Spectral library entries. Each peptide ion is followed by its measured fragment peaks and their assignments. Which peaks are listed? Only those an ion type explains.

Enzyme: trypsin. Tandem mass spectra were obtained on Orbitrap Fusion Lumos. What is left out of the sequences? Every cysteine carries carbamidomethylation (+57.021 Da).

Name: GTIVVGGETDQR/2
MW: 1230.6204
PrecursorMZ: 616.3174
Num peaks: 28
112.087 1 immonium R-NH3
131.080 1 a2
141.066 1 b2-H2O
159.075 4 b2
175.119 13 y1
185.164 6 internal IV-CO
187.144 2 internal TI-CO
197.128 2 internal TI-H2O
213.161 2 internal IV
215.138 4 internal TI
217.082 2 internal TD
244.092 5 internal DQ
244.166 6 a3
254.150 44 b3-H2O
272.163 29 b3
286.149 4 y2-NH3
303.177 36 y2
343.232 8 a4
353.221 4 b4-H2O
371.229 13 b4
401.177 3 y3-NH3
502.223 4 y4-NH3
519.252 5 y4
705.315 17 y6
762.336 100 y7
861.402 81 y8
960.470 34 y9
1073.552 4 y10
Conf.: very strong, 99%

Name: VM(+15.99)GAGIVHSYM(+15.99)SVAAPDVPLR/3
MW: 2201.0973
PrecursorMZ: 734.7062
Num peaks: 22
175.119 19 y1
183.112 11 b2-CH4SO
240.134 5 b3-CH4SO
242.150 6 internal AGI
247.110 15 b2
271.176 7 y2-NH3
276.101 7 internal M(+15.99)GA
304.132 9 b3
312.155 5 internal PDV
355.161 7 internal AAPD
368.229 20 y3-NH3
385.255 21 y3
484.324 100 y4
599.347 10 y5
633.285 5 b12^2
696.403 87 y6
767.437 37 y7
781.399 7 b8
838.473 81 y8
1024.567 36 y10
1107.609 12 y11-CH4SO
1357.705 27 y13-CH4SO
Conf.: very strong, 99%

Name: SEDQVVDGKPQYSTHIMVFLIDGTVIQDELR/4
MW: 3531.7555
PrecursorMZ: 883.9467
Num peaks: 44
173.128 8 internal TV-CO
175.118 19 y1
186.122 5 internal GK
189.087 6 a2
201.123 6 internal TV
217.081 9 b2
226.120 6 internal PQ
228.133 7 internal QV
242.151 5 internal IQ
244.091 14 internal DQ
261.159 5 internal FL
271.178 5 y2-NH3
288.203 11 y2
332.109 6 b3
417.244 14 y3
442.228 5 internal DQVV
460.166 10 b4
531.243 7 a5
532.270 22 y4
541.225 7 b5-H2O
559.236 16 b5
630.304 5 a6
642.319 7 y5-H2O
643.304 9 y5-NH3
658.305 7 b6
660.329 49 y5
714.319 5 internal PQYSTH
773.410 100 y6
827.381 8 b15-H2O^2
872.480 17 y7
958.441 12 b9
1007.975 5 b18^2
1030.542 30 y9
1127.569 13 y10-H2O
1128.555 9 y10-NH3
1145.570 32 y10
1240.640 7 y11-H2O
1346.626 7 b12
1671.768 40 b15
1784.834 43 b16
1915.874 51 b17
2014.943 61 b18
2162.001 42 b19
2275.095 30 b20
Conf.: very strong, 99%